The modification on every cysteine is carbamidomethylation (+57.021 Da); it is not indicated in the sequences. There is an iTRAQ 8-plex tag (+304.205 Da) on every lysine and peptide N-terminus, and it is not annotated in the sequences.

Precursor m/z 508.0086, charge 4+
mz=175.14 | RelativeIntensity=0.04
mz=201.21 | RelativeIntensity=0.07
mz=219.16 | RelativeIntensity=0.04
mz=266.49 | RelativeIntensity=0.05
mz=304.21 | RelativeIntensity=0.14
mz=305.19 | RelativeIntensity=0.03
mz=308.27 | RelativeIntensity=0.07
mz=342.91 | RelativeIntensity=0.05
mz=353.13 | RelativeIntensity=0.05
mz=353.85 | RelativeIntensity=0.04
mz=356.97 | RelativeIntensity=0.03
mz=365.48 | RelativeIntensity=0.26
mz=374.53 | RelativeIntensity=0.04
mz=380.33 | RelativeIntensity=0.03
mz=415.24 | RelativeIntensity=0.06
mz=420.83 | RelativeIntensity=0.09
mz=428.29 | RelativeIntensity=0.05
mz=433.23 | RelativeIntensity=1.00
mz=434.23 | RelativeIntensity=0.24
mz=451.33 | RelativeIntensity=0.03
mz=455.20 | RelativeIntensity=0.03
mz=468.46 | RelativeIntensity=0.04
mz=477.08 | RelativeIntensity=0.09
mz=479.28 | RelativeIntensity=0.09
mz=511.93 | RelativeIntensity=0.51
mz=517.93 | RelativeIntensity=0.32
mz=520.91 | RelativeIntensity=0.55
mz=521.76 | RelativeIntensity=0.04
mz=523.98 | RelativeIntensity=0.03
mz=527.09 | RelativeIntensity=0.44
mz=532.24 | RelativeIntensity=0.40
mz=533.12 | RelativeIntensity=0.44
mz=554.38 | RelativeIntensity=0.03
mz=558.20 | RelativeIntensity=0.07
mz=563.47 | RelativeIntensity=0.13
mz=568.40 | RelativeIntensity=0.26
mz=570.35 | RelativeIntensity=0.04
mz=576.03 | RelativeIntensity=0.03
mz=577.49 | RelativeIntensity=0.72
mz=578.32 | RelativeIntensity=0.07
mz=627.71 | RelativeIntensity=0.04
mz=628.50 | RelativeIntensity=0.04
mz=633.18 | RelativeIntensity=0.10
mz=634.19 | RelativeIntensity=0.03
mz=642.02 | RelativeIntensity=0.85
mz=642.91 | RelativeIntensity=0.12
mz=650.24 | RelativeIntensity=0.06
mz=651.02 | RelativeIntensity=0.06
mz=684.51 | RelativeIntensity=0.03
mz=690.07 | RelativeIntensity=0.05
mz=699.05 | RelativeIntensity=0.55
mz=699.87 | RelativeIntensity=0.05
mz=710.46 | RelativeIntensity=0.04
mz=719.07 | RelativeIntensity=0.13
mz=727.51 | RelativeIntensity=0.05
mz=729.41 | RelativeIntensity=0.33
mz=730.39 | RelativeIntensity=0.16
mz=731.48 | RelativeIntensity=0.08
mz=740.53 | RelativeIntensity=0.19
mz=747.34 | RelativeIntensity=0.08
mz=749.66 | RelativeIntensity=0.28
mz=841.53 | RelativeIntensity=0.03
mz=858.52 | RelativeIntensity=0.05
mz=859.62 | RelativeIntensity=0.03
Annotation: 175.14 = y1+ +R; 304.21 = y2+ +E; 433.23 = y3+ +E; 532.24 = y4+ +V; 747.34 = y6+ +NT; 520.91 = b6++; 577.49 = b7++ +L; 642.02 = b8++ +E; 699.05 = b9++ +N; 749.66 = b10++ +T; 415.24 = y3-H2O+; 568.40 = b7-H2O++; 740.53 = b10-H2O++
Candidates, best first: {"ERDFTSLENTVEER": "confident"}
Modifications: only the fixed ones; Calculated mass: 2028.0067 Da; Bond coverage: 8 of 13; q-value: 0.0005; Protein: Cytoskeleton-associated protein 4 (Ckap4, D3ZH41); Position in protein: 206-219; Measured neutral mass: 2028.005 Da; Order not shown by the fragments: E1-S6

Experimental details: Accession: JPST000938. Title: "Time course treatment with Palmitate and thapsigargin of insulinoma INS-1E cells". Organism(s): Rattus rattus. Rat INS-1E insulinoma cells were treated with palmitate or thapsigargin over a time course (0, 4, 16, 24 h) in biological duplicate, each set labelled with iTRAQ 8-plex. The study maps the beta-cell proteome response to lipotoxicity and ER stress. Recorded for this sample: material: INS-1E insulinoma cells; strain: INS-1E. enzyme=trypsin. The instrument was LTQ Orbitrap Velos, and the fragmentation method was CID. The fragment scans are low resolution (about ±0.5 m/z).